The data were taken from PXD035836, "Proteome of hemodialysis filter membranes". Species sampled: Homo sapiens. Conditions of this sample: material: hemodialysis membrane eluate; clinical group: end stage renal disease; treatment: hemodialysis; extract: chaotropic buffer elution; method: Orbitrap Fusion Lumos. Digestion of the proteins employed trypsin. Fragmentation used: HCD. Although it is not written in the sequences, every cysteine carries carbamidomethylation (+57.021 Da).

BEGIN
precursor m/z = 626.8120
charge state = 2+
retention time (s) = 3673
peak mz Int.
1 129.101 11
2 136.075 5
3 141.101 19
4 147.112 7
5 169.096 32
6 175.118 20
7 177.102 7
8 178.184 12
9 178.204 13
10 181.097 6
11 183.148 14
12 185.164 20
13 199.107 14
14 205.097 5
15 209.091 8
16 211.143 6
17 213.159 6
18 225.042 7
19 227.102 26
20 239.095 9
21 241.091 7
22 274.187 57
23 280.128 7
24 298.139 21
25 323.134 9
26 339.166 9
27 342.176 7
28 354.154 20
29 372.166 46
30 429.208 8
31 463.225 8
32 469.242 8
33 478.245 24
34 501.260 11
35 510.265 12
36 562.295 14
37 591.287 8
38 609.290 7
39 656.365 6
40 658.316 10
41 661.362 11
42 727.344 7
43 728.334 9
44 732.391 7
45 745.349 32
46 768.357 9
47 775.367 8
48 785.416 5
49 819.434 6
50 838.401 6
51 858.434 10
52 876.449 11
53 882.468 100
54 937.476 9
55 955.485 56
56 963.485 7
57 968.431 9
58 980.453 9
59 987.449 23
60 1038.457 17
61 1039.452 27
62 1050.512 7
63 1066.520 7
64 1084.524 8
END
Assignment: APEPISTQSHSV, 0.99
Mods: none | Molecular formula: C53H85N15O20 | Calculated mass: 1251.6095 Da | Precursor error: -0.1 ppm | Matched intensity: 29% | Bonds covered: 8 of 11 | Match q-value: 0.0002 | From protein: Mannan-binding lectin serine protease 1 (MASP1, P48740) | Protein positions: 264-275 | Precursor neutral mass: 1251.609 Da | Order not shown by the fragments: T7-Q8, H10-V12
What each peak is: 955.485 y9+ | 169.096 b2+ | 745.349 y7+ | 478.245 y9++ | 298.139 b3+ | 141.101 a2+ | 858.434 y8+ | 658.316 y6+ | 937.476 y9-H2O+ | 1084.524 y10+ | 591.287 y11++ | 469.242 y9-H2O++ | 429.208 y4+ | 1066.520 y10-H2O+ | 342.176 y3+ | 727.344 y7-H2O+ | 280.128 b3-H2O+